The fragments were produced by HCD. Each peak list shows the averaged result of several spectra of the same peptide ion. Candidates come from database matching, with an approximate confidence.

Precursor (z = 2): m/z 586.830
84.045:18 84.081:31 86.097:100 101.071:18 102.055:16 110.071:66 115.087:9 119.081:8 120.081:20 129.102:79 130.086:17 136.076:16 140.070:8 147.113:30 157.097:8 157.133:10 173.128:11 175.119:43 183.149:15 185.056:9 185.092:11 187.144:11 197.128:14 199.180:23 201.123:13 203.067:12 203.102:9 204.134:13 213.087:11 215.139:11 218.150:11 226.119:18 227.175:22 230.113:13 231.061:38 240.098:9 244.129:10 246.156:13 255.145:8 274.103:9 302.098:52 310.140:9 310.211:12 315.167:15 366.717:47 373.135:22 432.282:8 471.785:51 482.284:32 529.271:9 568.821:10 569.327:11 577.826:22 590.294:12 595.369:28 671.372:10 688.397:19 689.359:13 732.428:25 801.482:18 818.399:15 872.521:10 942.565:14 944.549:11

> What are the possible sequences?
* ETPLHLGHLR 99%

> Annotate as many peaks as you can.
84.045  immonium E-H2O
86.097  immonium L/I
102.055  a1
110.071  immonium H
175.119  y1
203.102  a2
213.087  b2-H2O
310.140  b3-H2O
366.717  y6++
471.785  y8++
482.284  y4
577.826  prec-H2O++
595.369  y5
732.428  y6
942.565  y8

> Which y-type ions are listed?
y1, y4, y5, y6 and y8.

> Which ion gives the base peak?
The signal at m/z 86.097 corresponds to immonium L/I, namely the immonium ion of leucine or isoleucine.

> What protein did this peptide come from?
Flavin prenyltransferase UbiX (ubiX, P0AG03), residues 124 to 133.

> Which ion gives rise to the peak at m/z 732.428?
At m/z 732.428 the ion is y6, which denotes the last 6 residues (HLGHLR), charge 1+.